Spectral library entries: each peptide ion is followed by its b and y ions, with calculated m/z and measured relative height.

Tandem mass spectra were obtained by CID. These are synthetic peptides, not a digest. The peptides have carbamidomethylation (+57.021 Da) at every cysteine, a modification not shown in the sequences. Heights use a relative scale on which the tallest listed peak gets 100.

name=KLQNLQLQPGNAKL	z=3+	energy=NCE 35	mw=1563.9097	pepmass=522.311
# mz	abundance	Annotation
185.626	1	b3(2+)
223.142	1	y4(2+)
242.186	9	b2
260.197	2	y2
299.190	1	b5(2+)
300.179	21	y6(2+)
331.234	1	y3
363.219	9	b6(2+)
364.208	3	y7(2+)
370.245	12	b3
419.761	23	b7(2+)
420.751	7	y8(2+)
445.277	1	y4
483.790	68	b8(2+)
484.288	68	b4
484.780	8	y9(2+)
502.298	2	y5
532.317	1	b9(2+)
541.322	1	y10(2+)
560.827	1	b10(2+)
597.372	13	b5
598.343	8	y11(2+)
599.351	100	y6
617.849	1	b11(2+)
653.367	7	b12(2+)
662.373	1	y12(2+)
717.415	10	b13(2+)
718.915	1	y13(2+)
725.430	23	b6
727.410	9	y7
838.515	8	b7
840.494	5	y8
966.573	8	b8
968.552	1	y9
1234.690	1	b11
1305.727	1	b12
//

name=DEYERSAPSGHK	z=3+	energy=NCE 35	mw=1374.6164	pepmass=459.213
# mz	abundance	Annotation
147.113	1	y1
171.100	1	y3(2+)
245.077	23	b2
263.143	28	y5(2+)
284.172	1	y2
298.661	1	y6(2+)
341.193	3	y3
342.177	1	y7(2+)
347.146	3	b5(2+)
390.662	5	b6(2+)
408.140	16	b3
420.228	6	y8(2+)
426.180	57	b7(2+)
428.225	8	y4
474.707	2	b8(2+)
484.749	21	y9(2+)
518.223	2	b9(2+)
525.278	92	y5
537.183	2	b4
566.281	100	y10(2+)
596.315	2	y6
615.263	5	b11(2+)
630.802	8	y11(2+)
683.347	1	y7
693.284	2	b5
780.316	2	b6
851.353	17	b7
//

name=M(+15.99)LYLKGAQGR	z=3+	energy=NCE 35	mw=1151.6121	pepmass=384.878
# mz	abundance	Annotation
175.119	4	y1
180.603	1	y3(2+)
216.122	2	y4(2+)
232.140	6	y2
244.632	4	y5(2+)
261.127	13	b2
308.680	17	y6(2+)
333.188	1	b5(2+)
360.199	9	y3
361.699	3	b6(2+)
365.222	43	y7(2+)
397.217	1	b7(2+)
424.190	7	b3
431.236	3	y4
446.754	100	y8(2+)
461.247	3	b8(2+)
488.258	11	y5
489.758	4	b9(2+)
503.296	24	y9(2+)
537.274	5	b4
616.353	2	y6
665.369	1	b5
722.391	1	b6
729.437	1	y7
793.428	1	b7
//

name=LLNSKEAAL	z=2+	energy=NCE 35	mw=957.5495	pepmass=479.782
# mz	abundance	Annotation
203.139	5	y2
227.175	32	b2
274.176	1	y3
341.218	5	b3
343.198	1	b6(2+)
366.698	5	y7(2+)
378.716	1	b7(2+)
403.219	3	y4
414.235	11	b8(2+)
423.240	4	y8(2+)
428.250	4	b4
531.314	5	y5
556.345	3	b5
618.346	12	y6
685.388	2	b6
732.389	100	y7
756.425	10	b7
827.462	35	b8
845.473	3	y8
//

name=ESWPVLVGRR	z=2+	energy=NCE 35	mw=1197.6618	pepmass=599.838
# mz	abundance	Annotation
175.119	12	y1
217.082	2	b2
300.701	4	y5(2+)
331.220	6	y2
350.235	1	y6(2+)
388.242	8	y3
398.761	39	y7(2+)
403.161	2	b3
487.310	11	y4
491.801	17	y8(2+)
500.214	11	b4
512.782	5	b9(2+)
535.317	100	y9(2+)
599.282	1	b5
699.462	3	y6
712.366	4	b6
796.515	15	y7
811.435	4	b7
868.456	2	b8
982.594	1	y8
1024.557	19	b9
1069.626	1	y9
//

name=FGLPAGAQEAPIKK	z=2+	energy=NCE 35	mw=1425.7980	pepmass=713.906
# mz	abundance	Annotation
205.097	1	b2
275.208	2	y2
318.181	1	b3
388.292	1	y3
407.245	1	y7(2+)
415.234	1	b4
442.764	1	y8(2+)
471.274	3	y9(2+)
485.345	10	y4
486.271	4	b5
506.793	2	y10(2+)
543.293	1	b6
555.319	100	y11(2+)
611.861	10	y12(2+)
614.330	1	b7
640.372	3	y13(2+)
640.854	3	b13(2+)
685.424	4	y6
742.388	1	b8
813.483	5	y7
871.431	2	b9
884.520	4	y8
941.541	12	y9
942.468	10	b10
1012.579	5	y10
1039.521	1	b11
1109.631	18	y11
1152.605	2	b12
1222.715	1	y12
1279.737	1	y13
1280.700	2	b13
//

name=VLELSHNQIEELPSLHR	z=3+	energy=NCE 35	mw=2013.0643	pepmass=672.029
# mz	abundance	Annotation
213.135	3	y3(2+)
213.160	3	b2
256.651	1	y4(2+)
305.177	13	y5(2+)
312.178	2	y2
342.202	2	b3
361.719	5	y6(2+)
397.214	1	b7(2+)
425.262	2	y3
426.240	1	y7(2+)
455.286	1	b4
461.243	6	b8(2+)
490.762	2	y8(2+)
512.294	6	y4
517.785	4	b9(2+)
542.318	1	b5
547.304	2	y9(2+)
582.306	11	b10(2+)
609.347	100	y5
611.333	1	y10(2+)
646.828	38	b11(2+)
679.377	1	b6
703.370	6	b12(2+)
722.431	7	y6
736.884	5	y12(2+)
751.896	1	b13(2+)
780.400	11	y13(2+)
793.420	2	b7
795.412	1	b14(2+)
836.942	11	y14(2+)
851.473	12	y7
851.954	12	b15(2+)
901.463	29	y15(2+)
920.484	5	b16(2+)
921.479	10	b8
958.005	4	y16(2+)
980.516	10	y8
1034.563	11	b9
1093.600	2	y9
1163.605	5	b10
1221.659	1	y10
1292.648	11	b11
1405.732	6	b12
//

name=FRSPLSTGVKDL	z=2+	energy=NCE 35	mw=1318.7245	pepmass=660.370
# mz	abundance	Annotation
247.129	1	y2
304.177	3	b2
344.692	1	b6(2+)
375.224	13	y3
391.209	3	b3
395.216	1	b7(2+)
416.742	1	y8(2+)
423.727	1	b8(2+)
465.269	1	y9(2+)
473.261	2	b9(2+)
474.292	2	y4
488.262	1	b4
531.314	4	y5
537.309	2	b10(2+)
586.835	6	y11(2+)
594.822	100	b11(2+)
601.346	12	b5
632.361	6	y6
688.378	6	b6
719.393	5	y7
789.425	8	b7
832.477	1	y8
846.447	10	b8
929.530	3	y9
945.515	61	b9
1016.562	4	y10
1073.610	5	b10
1188.637	1	b11
//

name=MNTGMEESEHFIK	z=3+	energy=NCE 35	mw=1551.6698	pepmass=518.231
# mz	abundance	Annotation
147.113	1	y1
246.091	11	b2
260.197	1	y2
272.666	2	y4(2+)
337.187	1	y5(2+)
347.138	3	b3
380.703	3	y6(2+)
404.160	1	b4
407.265	2	y3
445.224	4	y7(2+)
509.746	9	y8(2+)
535.200	1	b5
544.324	2	y4
573.713	1	b10(2+)
575.266	5	y9(2+)
603.777	31	y10(2+)
647.247	2	b11(2+)
654.300	60	y11(2+)
664.243	1	b6
673.367	1	y5
711.322	100	y12(2+)
760.399	3	y6
793.286	1	b7
880.318	1	b8
889.441	1	y7
1009.360	1	b9
1018.484	1	y8
1146.419	1	b10
1149.525	1	y9
1206.546	1	y10
1293.487	1	b11
//

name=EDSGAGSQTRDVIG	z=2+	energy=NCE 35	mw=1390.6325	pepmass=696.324
# mz	abundance	Annotation
245.077	1	b2
288.192	1	y3
332.109	1	b3
389.130	1	b4
394.717	1	y7(2+)
403.219	1	y4
438.233	1	y8(2+)
460.167	2	b5
466.743	1	y9(2+)
495.218	1	b10(2+)
502.262	1	y10(2+)
517.189	1	b6
552.731	8	b11(2+)
559.320	3	y5
574.289	3	y12(2+)
602.265	73	b12(2+)
604.221	2	b7
631.802	1	y13(2+)
658.807	100	b13(2+)
660.367	8	y6
732.279	2	b8
788.426	3	y7
833.327	1	b9
875.458	3	y8
932.480	8	y9
989.428	4	b10
1003.517	1	y10
1060.538	2	y11
1104.455	3	b11
1147.570	1	y12
1203.524	24	b12
1262.597	1	y13
//

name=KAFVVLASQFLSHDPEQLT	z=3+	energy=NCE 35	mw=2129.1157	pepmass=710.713
# mz	abundance	Annotation
200.139	1	b2
233.150	3	y2
273.176	1	b5(2+)
329.718	1	b6(2+)
347.208	1	b3
361.208	1	y3
365.237	1	b7(2+)
446.276	2	b4
490.251	1	y4
520.256	2	y9(2+)
545.345	5	b5
546.316	6	b10(2+)
587.304	4	y5
593.791	3	y10(2+)
602.858	6	b11(2+)
646.374	8	b12(2+)
657.820	5	y11(2+)
658.429	5	b6
701.336	29	y12(2+)
702.330	43	y6
714.904	1	b13(2+)
729.466	2	b7
772.417	12	b14(2+)
793.396	3	y14(2+)
816.498	3	b8
839.389	3	y7
842.931	2	y15(2+)
885.465	15	b16(2+)
892.465	4	y16(2+)
926.421	3	y8
944.556	4	b9
949.494	100	b17(2+)
1001.518	7	y18(2+)
1006.036	26	b18(2+)
1039.505	1	y9
1091.625	1	b10
1186.574	1	y10
1204.709	2	b11
1291.741	1	b12
1472.702	1	y13
1769.922	1	b16
//